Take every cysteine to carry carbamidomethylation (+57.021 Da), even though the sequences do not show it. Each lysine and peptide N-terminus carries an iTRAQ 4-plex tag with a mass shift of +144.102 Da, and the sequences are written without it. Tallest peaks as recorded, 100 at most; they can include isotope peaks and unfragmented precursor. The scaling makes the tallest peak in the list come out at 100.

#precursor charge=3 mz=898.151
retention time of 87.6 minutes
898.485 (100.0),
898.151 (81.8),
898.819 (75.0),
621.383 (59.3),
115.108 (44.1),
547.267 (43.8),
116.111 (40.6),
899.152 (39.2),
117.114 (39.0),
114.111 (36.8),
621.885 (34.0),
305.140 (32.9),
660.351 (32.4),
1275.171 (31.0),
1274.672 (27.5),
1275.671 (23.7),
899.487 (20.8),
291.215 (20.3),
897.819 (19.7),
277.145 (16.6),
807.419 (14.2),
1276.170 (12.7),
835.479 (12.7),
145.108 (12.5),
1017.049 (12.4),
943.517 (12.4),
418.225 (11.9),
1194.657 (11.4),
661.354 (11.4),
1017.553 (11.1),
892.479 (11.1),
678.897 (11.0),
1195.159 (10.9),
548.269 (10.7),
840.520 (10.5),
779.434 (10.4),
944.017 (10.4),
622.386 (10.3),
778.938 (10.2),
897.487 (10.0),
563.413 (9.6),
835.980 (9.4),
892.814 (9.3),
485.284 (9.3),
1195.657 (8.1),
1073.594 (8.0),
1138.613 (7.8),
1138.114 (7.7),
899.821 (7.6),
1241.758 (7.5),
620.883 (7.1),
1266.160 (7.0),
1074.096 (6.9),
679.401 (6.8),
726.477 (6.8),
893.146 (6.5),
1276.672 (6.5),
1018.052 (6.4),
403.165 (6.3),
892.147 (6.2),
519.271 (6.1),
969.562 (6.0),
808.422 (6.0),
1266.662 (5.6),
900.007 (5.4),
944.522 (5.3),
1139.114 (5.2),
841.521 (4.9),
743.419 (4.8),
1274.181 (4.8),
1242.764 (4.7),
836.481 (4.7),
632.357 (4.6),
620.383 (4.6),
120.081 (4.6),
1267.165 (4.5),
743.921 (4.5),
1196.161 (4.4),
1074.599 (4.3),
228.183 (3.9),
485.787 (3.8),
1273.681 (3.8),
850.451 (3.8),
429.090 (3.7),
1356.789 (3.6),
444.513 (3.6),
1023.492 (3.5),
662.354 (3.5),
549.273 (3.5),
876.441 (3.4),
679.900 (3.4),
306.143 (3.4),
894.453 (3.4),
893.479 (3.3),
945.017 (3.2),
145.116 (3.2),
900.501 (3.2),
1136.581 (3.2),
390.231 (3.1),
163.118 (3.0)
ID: CLELFSELAEDKENYKK
Certainty: almost certain, 99%
Elemental formula: C109[13C]12H194N26[15N]4O36S; Calculated monoisotopic mass: 2691.4277 Da; Bond coverage: 16 of 16; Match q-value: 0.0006; Protein's organism: Homo sapiens; Precursor neutral mass: 2691.431 Da; Stretches of unproven order: none
Peak identities: 114.111 tag reporter | 115.108 tag reporter | 116.111 tag reporter | 117.114 tag reporter | 120.081 imm. F | 277.145 a1 | 291.215 y1 | 305.140 b1 | 306.143 b1 isotope | 390.231 a2 | 418.225 b2 | 485.284 y5^2 | 485.787 y5^2 isotope | 519.271 a3 | 547.267 b3 | 548.269 b3 isotope | 549.273 b3 2nd isotope | 563.413 y2 | 621.383 y6^2 | 621.885 y6^2 isotope | 622.386 y6^2 2nd isotope | 632.357 a4 | 660.351 b4 | 661.354 b4 isotope | 662.354 b4 2nd isotope | 678.897 y7^2 | 679.401 y7^2 isotope | 679.900 y7^2 2nd isotope | 726.477 y3 | 743.419 y8^2 | 743.921 y8^2 isotope | 778.938 y9^2 | 779.434 y9^2 isotope | 807.419 b5 | 808.422 b5 isotope | 835.479 y10^2 | 835.980 y10^2 isotope | 836.481 y10^2 2nd isotope | 840.520 y4 | 841.521 y4 isotope | 876.441 b6-H2O | 892.147 precursor-H2O^3 | 892.479 precursor-NH3^3 | 892.814 precursor-NH3^3 isotope | 893.146 precursor-NH3^3 2nd isotope | 893.479 precursor-NH3^3 3rd isotope | 894.453 b6 | 898.151 precursor^3 | 898.485 precursor^3 isotope | 898.819 precursor^3 2nd isotope | 899.152 precursor^3 3rd isotope | 900.007 y11^2 | 900.501 y11^2 isotope | 943.517 y12^2 | 944.017 y12^2 isotope | 944.522 y12^2 2nd isotope | 945.017 y12^2 3rd isotope | 969.562 y5 | 1017.049 y13^2 | 1017.553 y13^2 isotope | 1018.052 y13^2 2nd isotope | 1023.492 b7 | 1073.594 y14^2 | 1074.096 y14^2 isotope | 1074.599 y14^2 2nd isotope | 1136.581 b8 | 1138.114 y15^2 | 1138.613 y15^2 isotope | 1139.114 y15^2 2nd isotope | 1194.657 y16^2 | 1195.159 y16^2 isotope | 1195.657 y16^2 2nd isotope | 1196.161 y16^2 3rd isotope | 1241.758 y6 | 1242.764 y6 isotope | 1356.789 y7

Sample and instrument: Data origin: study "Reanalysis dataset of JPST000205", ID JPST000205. The origin of the sample is Homo sapiens. Experimental condition: strain: HCT116; material: cells; health: colorectal cancer; itraq mix: metastatic clone (116, 117) vs non-metastatic parent clone (114, 115). enzyme=trypsin. Note that the instrument was LTQ Orbitrap Velos.